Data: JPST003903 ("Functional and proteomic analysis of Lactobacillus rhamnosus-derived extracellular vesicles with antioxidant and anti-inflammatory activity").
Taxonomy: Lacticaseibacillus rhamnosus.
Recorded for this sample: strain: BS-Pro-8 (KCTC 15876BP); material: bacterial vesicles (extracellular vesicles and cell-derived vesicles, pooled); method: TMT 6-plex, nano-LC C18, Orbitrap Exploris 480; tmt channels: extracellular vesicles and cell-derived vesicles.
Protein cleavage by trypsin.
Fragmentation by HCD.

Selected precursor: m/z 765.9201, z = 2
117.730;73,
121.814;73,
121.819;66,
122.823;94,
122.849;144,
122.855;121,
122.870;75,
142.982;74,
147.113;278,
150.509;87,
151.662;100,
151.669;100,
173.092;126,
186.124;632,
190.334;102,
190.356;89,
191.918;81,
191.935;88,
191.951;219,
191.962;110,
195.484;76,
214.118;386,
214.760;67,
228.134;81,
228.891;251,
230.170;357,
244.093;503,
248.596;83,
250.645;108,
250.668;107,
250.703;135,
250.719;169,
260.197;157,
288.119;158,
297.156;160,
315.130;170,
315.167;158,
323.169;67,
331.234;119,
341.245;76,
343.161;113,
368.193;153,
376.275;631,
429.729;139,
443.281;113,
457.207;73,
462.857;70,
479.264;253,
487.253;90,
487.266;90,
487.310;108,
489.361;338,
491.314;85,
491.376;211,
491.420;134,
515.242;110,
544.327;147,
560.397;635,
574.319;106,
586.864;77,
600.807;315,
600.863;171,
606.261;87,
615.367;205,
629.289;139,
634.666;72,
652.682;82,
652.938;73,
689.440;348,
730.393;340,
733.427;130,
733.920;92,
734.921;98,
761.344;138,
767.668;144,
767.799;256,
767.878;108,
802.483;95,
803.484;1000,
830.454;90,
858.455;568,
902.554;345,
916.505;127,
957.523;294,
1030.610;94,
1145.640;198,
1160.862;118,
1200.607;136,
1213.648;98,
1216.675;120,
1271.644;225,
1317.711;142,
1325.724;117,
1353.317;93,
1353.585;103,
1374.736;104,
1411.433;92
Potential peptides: {"NVTADQVNEAIK(tmt)": "99%"}
Protein match: Glyceraldehyde-3-phosphate dehydrogenase (gap, A0A0E3CRJ7)
Protein positions: 257-268
Taxon: Lacticaseibacillus rhamnosus
Measured neutral mass: 1529.826 Da
What each peak is: 803.484 y(5), 560.397 y(3), 186.124 a(2), 376.275 y(1), 214.118 b(2), 230.170 intact tag, 689.440 y(4), 902.554 y(6), 489.361 y(2), 1145.640 y(8), 315.130 internal ADQ, 297.156 b(3)-H2O, 315.167 b(3), 288.119 internal TAD, 368.193 b(4)-H2O, 1317.711 y(10), 629.289 b(6), 1216.675 y(9), 343.161 internal DQV, 1030.610 y(7), 457.207 internal DQVN